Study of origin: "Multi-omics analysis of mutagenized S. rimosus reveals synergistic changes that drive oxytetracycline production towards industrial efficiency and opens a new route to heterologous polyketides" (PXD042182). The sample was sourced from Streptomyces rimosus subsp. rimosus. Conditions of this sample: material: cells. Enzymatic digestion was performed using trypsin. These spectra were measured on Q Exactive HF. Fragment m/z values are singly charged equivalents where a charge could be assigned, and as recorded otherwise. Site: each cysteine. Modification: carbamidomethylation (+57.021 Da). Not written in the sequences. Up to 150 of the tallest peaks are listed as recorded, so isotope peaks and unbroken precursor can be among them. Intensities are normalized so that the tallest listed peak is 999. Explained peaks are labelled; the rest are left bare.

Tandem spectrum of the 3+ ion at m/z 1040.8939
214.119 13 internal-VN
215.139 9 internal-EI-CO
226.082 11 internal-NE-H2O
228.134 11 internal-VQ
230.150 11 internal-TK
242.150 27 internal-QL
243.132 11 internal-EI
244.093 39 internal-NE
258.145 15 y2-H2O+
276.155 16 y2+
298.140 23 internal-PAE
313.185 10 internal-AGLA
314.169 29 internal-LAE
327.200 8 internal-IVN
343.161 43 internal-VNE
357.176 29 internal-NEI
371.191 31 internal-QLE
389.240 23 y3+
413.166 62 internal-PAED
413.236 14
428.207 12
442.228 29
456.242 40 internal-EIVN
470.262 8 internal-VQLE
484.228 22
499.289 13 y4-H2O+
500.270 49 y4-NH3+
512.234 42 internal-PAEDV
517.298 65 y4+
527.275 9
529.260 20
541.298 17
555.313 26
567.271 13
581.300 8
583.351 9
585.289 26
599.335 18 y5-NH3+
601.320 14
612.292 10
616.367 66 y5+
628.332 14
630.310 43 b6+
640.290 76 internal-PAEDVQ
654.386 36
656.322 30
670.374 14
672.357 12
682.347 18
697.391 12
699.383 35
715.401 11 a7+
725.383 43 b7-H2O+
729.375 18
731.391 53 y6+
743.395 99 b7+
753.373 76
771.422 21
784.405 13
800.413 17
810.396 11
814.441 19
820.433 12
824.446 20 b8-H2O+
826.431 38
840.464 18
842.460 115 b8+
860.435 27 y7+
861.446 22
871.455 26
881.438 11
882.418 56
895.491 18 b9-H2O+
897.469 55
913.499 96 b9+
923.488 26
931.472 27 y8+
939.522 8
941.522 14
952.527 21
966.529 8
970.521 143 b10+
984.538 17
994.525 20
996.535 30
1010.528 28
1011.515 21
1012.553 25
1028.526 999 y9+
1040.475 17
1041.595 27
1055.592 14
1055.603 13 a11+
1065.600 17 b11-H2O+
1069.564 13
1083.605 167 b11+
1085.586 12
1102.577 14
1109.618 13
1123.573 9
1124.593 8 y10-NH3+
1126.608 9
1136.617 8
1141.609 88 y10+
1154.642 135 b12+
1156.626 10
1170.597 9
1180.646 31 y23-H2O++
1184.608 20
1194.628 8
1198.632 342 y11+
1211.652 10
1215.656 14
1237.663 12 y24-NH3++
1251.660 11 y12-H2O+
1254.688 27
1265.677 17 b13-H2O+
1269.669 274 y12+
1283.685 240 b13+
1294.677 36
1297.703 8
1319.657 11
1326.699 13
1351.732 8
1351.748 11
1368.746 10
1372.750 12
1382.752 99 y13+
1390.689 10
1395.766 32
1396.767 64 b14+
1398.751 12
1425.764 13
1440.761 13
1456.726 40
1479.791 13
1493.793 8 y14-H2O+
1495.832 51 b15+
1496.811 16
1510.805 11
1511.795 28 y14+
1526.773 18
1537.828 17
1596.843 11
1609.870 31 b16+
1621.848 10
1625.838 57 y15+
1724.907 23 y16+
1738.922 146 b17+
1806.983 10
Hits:
1) AATKEEIVAGLAEIVNEIAGIPAEDVQLEK (confident, 99%)
Formula: C137H230N34O48 | Theoretical neutral mass: 3119.6602 Da | Bonds covered: 23 of 29 | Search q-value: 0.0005 | Taxon: Streptomyces rimosus | Order taken from the database: A1-E6, E29-K30